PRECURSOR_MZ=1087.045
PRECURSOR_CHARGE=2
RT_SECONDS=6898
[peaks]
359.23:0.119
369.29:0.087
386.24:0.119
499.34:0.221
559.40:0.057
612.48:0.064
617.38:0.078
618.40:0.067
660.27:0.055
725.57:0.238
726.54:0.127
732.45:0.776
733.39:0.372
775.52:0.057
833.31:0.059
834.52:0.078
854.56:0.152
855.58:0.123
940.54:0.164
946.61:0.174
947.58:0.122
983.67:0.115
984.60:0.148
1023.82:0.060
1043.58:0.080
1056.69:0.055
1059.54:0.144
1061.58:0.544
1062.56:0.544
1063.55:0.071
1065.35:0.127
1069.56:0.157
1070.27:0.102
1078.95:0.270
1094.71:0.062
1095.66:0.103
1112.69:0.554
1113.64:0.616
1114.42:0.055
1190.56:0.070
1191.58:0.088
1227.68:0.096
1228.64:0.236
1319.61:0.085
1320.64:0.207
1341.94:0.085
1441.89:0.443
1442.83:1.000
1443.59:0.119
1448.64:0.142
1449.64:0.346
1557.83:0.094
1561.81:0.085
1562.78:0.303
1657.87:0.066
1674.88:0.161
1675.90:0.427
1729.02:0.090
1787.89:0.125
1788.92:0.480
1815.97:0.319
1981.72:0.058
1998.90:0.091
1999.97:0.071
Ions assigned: 386.24 = y3 | 499.34 = y4 | 612.48 = y5 | 725.57 = y6 | 854.56 = y7 | 983.67 = y8 | 1112.69 = y9 | 1227.68 = y10 | 1441.89 = y12 | 359.23 = b1 | 617.38 = b4 | 732.45 = b5 | 833.31 = b6 | 946.61 = b7 | 1061.58 = b8 | 1190.56 = b9 | 1319.61 = b10 | 1448.64 = b11 | 1561.81 = b12 | 1674.88 = b13 | 1787.89 = b14 | 369.29 = y3-NH3 | 1094.71 = y9-H2O | 1095.66 = y9-NH3 | 1043.58 = b8-H2O | 1657.87 = b13-NH3 | 1078.95 = prec-NH3++ | 726.54 = y6 M+1 | 733.39 = b5 M+1 | 947.58 = b7 M+1
Sequence: [+229.1629]-ESGNDTIDEEELILPNR - 0.99
Modifications: a TMT 6/10/11-plex tag on the N-terminus; Matched intensity: 46%; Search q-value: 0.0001; Protein match: PHD finger protein 3 (PHF3, Q92576); Protein's organism: Homo sapiens; Order taken from the database: S2-N4, P15-R17

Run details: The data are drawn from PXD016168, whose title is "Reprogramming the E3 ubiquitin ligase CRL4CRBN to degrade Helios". The biological source of the sample is Homo sapiens. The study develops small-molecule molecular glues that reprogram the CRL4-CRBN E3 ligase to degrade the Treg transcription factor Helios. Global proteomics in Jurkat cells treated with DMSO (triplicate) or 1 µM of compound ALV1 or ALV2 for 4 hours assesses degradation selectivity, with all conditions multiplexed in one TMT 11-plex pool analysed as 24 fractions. Experimental condition: run type: fraction series; strain: Jurkat; material: cells; health: T-cell acute lymphoblastic leukemia cell line; time: 4 hours; tmt channels: vehicle (DMSO) x3, ALV1 1 µM, ALV2 1 µM; fraction: 19. The protein sample was treated with trypsin for digestion. Precursors were fragmented using CID; instrument: Orbitrap Fusion Lumos. Fragment m/z values are accurate only to about 0.5.